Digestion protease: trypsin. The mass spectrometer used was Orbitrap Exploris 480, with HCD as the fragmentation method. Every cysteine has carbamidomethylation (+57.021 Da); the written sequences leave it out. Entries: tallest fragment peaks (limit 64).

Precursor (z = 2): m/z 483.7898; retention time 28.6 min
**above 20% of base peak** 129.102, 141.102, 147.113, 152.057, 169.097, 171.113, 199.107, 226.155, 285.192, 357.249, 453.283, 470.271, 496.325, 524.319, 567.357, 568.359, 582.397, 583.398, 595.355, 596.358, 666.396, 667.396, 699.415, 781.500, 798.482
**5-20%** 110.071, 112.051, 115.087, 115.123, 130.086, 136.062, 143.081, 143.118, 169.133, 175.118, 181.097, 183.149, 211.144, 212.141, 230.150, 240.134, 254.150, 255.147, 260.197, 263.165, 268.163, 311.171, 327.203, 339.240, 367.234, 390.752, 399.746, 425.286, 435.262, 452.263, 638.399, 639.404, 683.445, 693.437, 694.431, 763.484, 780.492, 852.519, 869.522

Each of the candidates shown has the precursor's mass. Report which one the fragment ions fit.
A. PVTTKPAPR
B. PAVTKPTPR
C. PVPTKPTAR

Choice B (PAVTKPTPR). Matched b and y ions by option: 4 for A, 9 for B and 3 for C.

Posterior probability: 99%
Assignments: 175.118 = y1, 470.271 = y4, 699.415 = y6, 798.482 = y7, 399.746 = y7^2+, 869.522 = y8, 435.262 = y8^2+, 169.097 = b2, 268.163 = b3, 255.147 = y2-NH3, 452.263 = y4-H2O, 141.102 = a2, 327.203 = int TKP